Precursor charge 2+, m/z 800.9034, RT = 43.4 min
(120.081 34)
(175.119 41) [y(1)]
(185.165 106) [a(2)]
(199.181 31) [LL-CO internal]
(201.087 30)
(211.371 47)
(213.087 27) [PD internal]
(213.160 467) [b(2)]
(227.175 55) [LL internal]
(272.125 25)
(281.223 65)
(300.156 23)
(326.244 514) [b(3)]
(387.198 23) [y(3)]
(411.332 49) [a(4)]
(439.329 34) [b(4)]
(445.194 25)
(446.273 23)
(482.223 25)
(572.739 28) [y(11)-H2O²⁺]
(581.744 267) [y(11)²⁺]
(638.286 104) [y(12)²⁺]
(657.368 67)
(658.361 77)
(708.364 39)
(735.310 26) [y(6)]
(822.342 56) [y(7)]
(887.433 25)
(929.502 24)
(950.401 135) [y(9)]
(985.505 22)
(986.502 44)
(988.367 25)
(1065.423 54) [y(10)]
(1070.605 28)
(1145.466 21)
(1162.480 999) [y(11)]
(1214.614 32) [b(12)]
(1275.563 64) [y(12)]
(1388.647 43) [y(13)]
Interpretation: VLLLPDGASSC(+57.02)TPDR
Posterior probability: 0.99
Alternative assignments: none close
PTMs: carbamidomethylation on C11; Monoisotopic mass: 1599.7927 Da; Precursor error: -0.3 ppm; Protein's organism: Synechocystis sp.; Residues whose order the peaks leave open: V1-L2, G7-A8, S10-T12, P13-D14
Probable co-eluting peptide: EAALDIVNDPNGITR (2+, m/z 799.41): 201.087 = b(2), 272.125 = b(3), 446.273 = y(4), 657.368 = y(6), 985.505 = y(9)

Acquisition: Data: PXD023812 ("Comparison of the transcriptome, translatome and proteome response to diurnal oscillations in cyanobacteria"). The material is from Synechocystis sp. PCC 6803 substr. GT-I. Experimental condition: strain: PCC 6803 substrain GT-I; material: cells; medium: BG-11; setting: turbidostat photobioreactor, artificial day-night light regime, 7% CO2. Proteins were cut into peptides with trypsin. The peptide ions were fragmented by HCD; the mass spectrometer was Q Exactive HF.